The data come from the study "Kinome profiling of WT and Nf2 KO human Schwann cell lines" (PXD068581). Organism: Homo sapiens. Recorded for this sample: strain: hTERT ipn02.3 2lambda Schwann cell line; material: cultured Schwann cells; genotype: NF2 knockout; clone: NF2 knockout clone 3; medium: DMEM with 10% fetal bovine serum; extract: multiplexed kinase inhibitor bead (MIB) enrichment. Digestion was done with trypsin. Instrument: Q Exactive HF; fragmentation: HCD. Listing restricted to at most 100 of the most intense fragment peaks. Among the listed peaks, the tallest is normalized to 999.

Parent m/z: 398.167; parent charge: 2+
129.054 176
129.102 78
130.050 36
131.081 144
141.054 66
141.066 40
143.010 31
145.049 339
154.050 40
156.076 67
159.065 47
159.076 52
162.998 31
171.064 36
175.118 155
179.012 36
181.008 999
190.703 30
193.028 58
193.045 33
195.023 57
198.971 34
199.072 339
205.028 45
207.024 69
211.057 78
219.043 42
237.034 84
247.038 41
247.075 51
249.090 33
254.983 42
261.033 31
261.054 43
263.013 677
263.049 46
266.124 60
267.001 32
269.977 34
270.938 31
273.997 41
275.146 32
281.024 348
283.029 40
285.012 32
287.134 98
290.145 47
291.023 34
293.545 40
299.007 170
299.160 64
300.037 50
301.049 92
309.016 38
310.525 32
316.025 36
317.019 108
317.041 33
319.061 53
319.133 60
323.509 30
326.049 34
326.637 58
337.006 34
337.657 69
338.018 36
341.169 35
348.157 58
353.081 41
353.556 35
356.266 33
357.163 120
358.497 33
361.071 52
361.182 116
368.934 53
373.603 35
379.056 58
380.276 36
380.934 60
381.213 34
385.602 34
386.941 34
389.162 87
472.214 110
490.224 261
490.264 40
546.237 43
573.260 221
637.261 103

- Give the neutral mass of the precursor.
  794.319 Da, obtained as 2 × (m/z − 1.00728).

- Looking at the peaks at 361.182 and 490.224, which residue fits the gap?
  Between the peaks lies a gap of 129.042, matching glutamate (E), for which the residue mass is 129.043.

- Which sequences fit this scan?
  GTM[Oxidation]EADR
Reliability: 99%
Could also be: -

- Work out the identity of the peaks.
  a2 = 131.08, b2-H2O = 141.07, b2 = 159.08, y1 = 175.12, y5-CH4SO++ = 287.13, y2 = 290.15, y5++ = 319.13, y3 = 361.18, prec-H2O++ = 389.16, y4-H2O = 472.21, y4 = 490.22, y5-CH4SO = 573.26, y5 = 637.26

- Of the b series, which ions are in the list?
  b2.

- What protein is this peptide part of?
  Serine/threonine-protein kinase Nek9 (NEK9, Q8TD19), residues 780 to 786.

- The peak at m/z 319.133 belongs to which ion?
  m/z: 319.133 | Ion: y5++ | Description: the last 5 residues (MEADR), charge 2+